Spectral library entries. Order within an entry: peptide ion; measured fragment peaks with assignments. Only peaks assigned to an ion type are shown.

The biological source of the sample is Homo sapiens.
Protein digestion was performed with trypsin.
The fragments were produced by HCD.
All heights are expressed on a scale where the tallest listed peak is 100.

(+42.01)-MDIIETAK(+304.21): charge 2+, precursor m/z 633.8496
> mass: 146.063 | abundance: 14.4 | ann: a1+
> mass: 174.058 | abundance: 43.3 | ann: b1+
> mass: 199.180 | abundance: 6.6 | ann: internal II-CO
> mass: 201.123 | abundance: 39.3 | ann: internal DI-CO
> mass: 215.139 | abundance: 7.3 | ann: internal IE-CO
> mass: 227.175 | abundance: 4.4 | ann: internal II
> mass: 229.118 | abundance: 9.6 | ann: internal DI
> mass: 243.134 | abundance: 9.5 | ann: internal IE
> mass: 289.085 | abundance: 81.7 | ann: b2+
> mass: 305.215 | abundance: 18.5 | ann: whole tag
> mass: 374.174 | abundance: 62.2 | ann: a3+
> mass: 402.169 | abundance: 85.7 | ann: b3+
> mass: 451.321 | abundance: 100.0 | ann: y1+
> mass: 515.252 | abundance: 13.6 | ann: b4+
> mass: 522.358 | abundance: 58.8 | ann: y2+
> mass: 605.397 | abundance: 5.9 | ann: y3-H2O+
> mass: 623.406 | abundance: 65.7 | ann: y3+
> mass: 734.437 | abundance: 23.1 | ann: y4-H2O+
> mass: 752.448 | abundance: 55.4 | ann: y4+
> mass: 847.521 | abundance: 4.8 | ann: y5-H2O+
> mass: 865.533 | abundance: 22.0 | ann: y5+
How sure: 99%

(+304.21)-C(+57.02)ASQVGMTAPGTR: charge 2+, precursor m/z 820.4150
> mass: 112.087 | abundance: 9.9 | ann: immonium R-NH3
> mass: 158.092 | abundance: 11.0 | ann: y1-NH3+
> mass: 175.119 | abundance: 55.9 | ann: y1+
> mass: 256.129 | abundance: 11.5 | ann: internal PGT
> mass: 305.215 | abundance: 23.7 | ann: whole tag
> mass: 413.214 | abundance: 100.0 | ann: y4-NH3+
> mass: 430.240 | abundance: 92.5 | ann: y4+
> mass: 437.252 | abundance: 28.2 | ann: a1+
> mass: 465.247 | abundance: 63.1 | ann: b1+
> mass: 484.249 | abundance: 11.7 | ann: y5-NH3+
> mass: 501.278 | abundance: 25.9 | ann: y5+
> mass: 536.283 | abundance: 29.5 | ann: b2+
> mass: 602.322 | abundance: 21.5 | ann: y6+
> mass: 623.315 | abundance: 20.7 | ann: b3+
> mass: 723.378 | abundance: 16.7 | ann: a4+
> mass: 733.363 | abundance: 16.8 | ann: y7+
> mass: 751.374 | abundance: 62.8 | ann: b4+
> mass: 790.385 | abundance: 65.8 | ann: y8+
> mass: 811.410 | abundance: 12.2 | ann: precursor-H2O++
> mass: 822.448 | abundance: 9.7 | ann: a5+
> mass: 850.442 | abundance: 39.0 | ann: b5+
> mass: 889.454 | abundance: 33.0 | ann: y9+
> mass: 907.465 | abundance: 39.6 | ann: b6+
> mass: 1017.508 | abundance: 20.7 | ann: y10+
> mass: 1038.506 | abundance: 25.1 | ann: b7+
> mass: 1104.545 | abundance: 43.6 | ann: y11+
> mass: 1139.548 | abundance: 25.5 | ann: b8+
> mass: 1175.577 | abundance: 45.4 | ann: y12+
> mass: 1210.593 | abundance: 21.7 | ann: b9+
> mass: 1465.683 | abundance: 10.7 | ann: b12+
How sure: 99%

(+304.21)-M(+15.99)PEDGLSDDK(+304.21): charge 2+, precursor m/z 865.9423
> mass: 305.215 | abundance: 35.7 | ann: whole tag
> mass: 342.129 | abundance: 4.1 | ann: internal PED
> mass: 451.320 | abundance: 55.1 | ann: y1+
> mass: 452.250 | abundance: 55.2 | ann: b1+
> mass: 566.346 | abundance: 39.9 | ann: y2+
> mass: 614.347 | abundance: 11.0 | ann: b3-CH4SO+
> mass: 678.346 | abundance: 4.3 | ann: b3+
> mass: 681.373 | abundance: 16.7 | ann: y3+
> mass: 729.373 | abundance: 48.3 | ann: b4-CH4SO+
> mass: 768.405 | abundance: 31.8 | ann: y4+
> mass: 786.393 | abundance: 8.2 | ann: b5-CH4SO+
> mass: 793.370 | abundance: 15.6 | ann: b4+
> mass: 833.942 | abundance: 100.0 | ann: precursor-CH4SO++
> mass: 881.487 | abundance: 6.4 | ann: y5+
> mass: 899.483 | abundance: 10.4 | ann: b6-CH4SO+
> mass: 938.510 | abundance: 59.6 | ann: y6+
> mass: 1053.539 | abundance: 15.7 | ann: y7+
> mass: 1101.538 | abundance: 14.7 | ann: b8-CH4SO+
> mass: 1216.560 | abundance: 19.7 | ann: b9-CH4SO+
> mass: 1261.621 | abundance: 4.7 | ann: y9-H2O+
> mass: 1279.631 | abundance: 64.5 | ann: y9+
How sure: 99%

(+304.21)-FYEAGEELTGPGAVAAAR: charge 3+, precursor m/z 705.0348
> mass: 120.081 | abundance: 5.5 | ann: immonium F
> mass: 136.075 | abundance: 11.6 | ann: immonium Y
> mass: 141.066 | abundance: 5.7 | ann: internal TG-H2O
> mass: 155.081 | abundance: 13.3 | ann: internal GP
> mass: 159.076 | abundance: 11.7 | ann: internal TG
> mass: 175.119 | abundance: 30.4 | ann: y1+
> mass: 187.071 | abundance: 43.7 | ann: internal GE
> mass: 197.128 | abundance: 8.2 | ann: internal LT-H2O
> mass: 212.103 | abundance: 6.5 | ann: internal GPG
> mass: 215.139 | abundance: 11.3 | ann: internal LT
> mass: 226.118 | abundance: 14.6 | ann: internal PGA
> mass: 241.081 | abundance: 11.0 | ann: internal EE-H2O
> mass: 246.156 | abundance: 6.3 | ann: y2+
> mass: 258.108 | abundance: 11.5 | ann: internal EAG
> mass: 259.092 | abundance: 15.2 | ann: internal EE
> mass: 283.140 | abundance: 5.6 | ann: internal GPGA
> mass: 298.102 | abundance: 6.6 | ann: internal GEE-H2O
> mass: 305.215 | abundance: 9.2 | ann: whole tag
> mass: 316.113 | abundance: 9.5 | ann: internal GEE
> mass: 317.193 | abundance: 8.9 | ann: y3+
> mass: 325.187 | abundance: 6.6 | ann: internal PGAV
> mass: 356.708 | abundance: 20.5 | ann: y8++
> mass: 388.230 | abundance: 24.0 | ann: y4+
> mass: 424.288 | abundance: 6.3 | ann: a1+
> mass: 452.284 | abundance: 40.6 | ann: b1+
> mass: 487.297 | abundance: 25.4 | ann: y5+
> mass: 558.334 | abundance: 13.8 | ann: y6+
> mass: 615.351 | abundance: 65.8 | ann: b2+
> mass: 712.408 | abundance: 92.3 | ann: y8+
> mass: 716.393 | abundance: 10.5 | ann: a3+
> mass: 744.388 | abundance: 93.2 | ann: b3+
> mass: 752.400 | abundance: 5.5 | ann: y9-NH3+
> mass: 769.429 | abundance: 100.0 | ann: y9+
> mass: 787.431 | abundance: 5.8 | ann: a4+
> mass: 797.416 | abundance: 5.5 | ann: b4-H2O+
> mass: 815.425 | abundance: 56.8 | ann: b4+
> mass: 870.477 | abundance: 85.6 | ann: y10+
> mass: 872.446 | abundance: 55.7 | ann: b5+
> mass: 973.493 | abundance: 7.2 | ann: a6+
> mass: 974.497 | abundance: 8.6 | ann: a6+ isotope
> mass: 983.568 | abundance: 12.8 | ann: y11+
> mass: 984.574 | abundance: 13.4 | ann: y11+ isotope
> mass: 1001.489 | abundance: 46.6 | ann: b6+
> mass: 1102.534 | abundance: 8.0 | ann: a7+
> mass: 1103.538 | abundance: 8.8 | ann: a7+ isotope
> mass: 1130.531 | abundance: 43.4 | ann: b7+
> mass: 1131.534 | abundance: 48.0 | ann: b7+ isotope
How sure: 99%

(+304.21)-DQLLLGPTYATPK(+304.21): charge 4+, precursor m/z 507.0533
> mass: 136.075 | abundance: 34.5 | ann: immonium Y
> mass: 155.081 | abundance: 10.6 | ann: internal GP
> mass: 171.113 | abundance: 12.3 | ann: internal LG
> mass: 173.092 | abundance: 3.1 | ann: internal AT
> mass: 181.097 | abundance: 18.8 | ann: internal PT-H2O
> mass: 199.107 | abundance: 11.8 | ann: internal PT
> mass: 235.107 | abundance: 3.6 | ann: internal YA
> mass: 238.118 | abundance: 23.9 | ann: internal GPT-H2O
> mass: 256.129 | abundance: 14.8 | ann: internal GPT
> mass: 274.690 | abundance: 51.8 | ann: y2++
> mass: 305.215 | abundance: 7.3 | ann: whole tag
> mass: 336.155 | abundance: 3.1 | ann: internal TYA
> mass: 344.160 | abundance: 5.5 | ann: internal PTY-H2O
> mass: 351.728 | abundance: 4.0 | ann: y4-H2O++
> mass: 362.170 | abundance: 4.9 | ann: internal PTY
> mass: 420.242 | abundance: 27.8 | ann: b1+
> mass: 433.208 | abundance: 3.6 | ann: internal PTYA
> mass: 451.321 | abundance: 50.9 | ann: y1+
> mass: 520.306 | abundance: 9.1 | ann: a2+
> mass: 548.301 | abundance: 90.1 | ann: b2+
> mass: 548.373 | abundance: 99.4 | ann: y2+
> mass: 631.411 | abundance: 3.2 | ann: y3-H2O+
> mass: 633.389 | abundance: 19.1 | ann: a3+
> mass: 649.421 | abundance: 12.1 | ann: y3+
> mass: 661.384 | abundance: 100.0 | ann: b3+
> mass: 702.447 | abundance: 9.6 | ann: y4-H2O+
> mass: 720.458 | abundance: 7.9 | ann: y4+
> mass: 746.474 | abundance: 6.4 | ann: a4+
> mass: 774.468 | abundance: 56.1 | ann: b4+
> mass: 865.509 | abundance: 3.2 | ann: y5-H2O+
> mass: 887.552 | abundance: 27.4 | ann: b5+
> mass: 944.574 | abundance: 19.8 | ann: b6+
> mass: 1124.662 | abundance: 3.2 | ann: b8-H2O+
How sure: 99%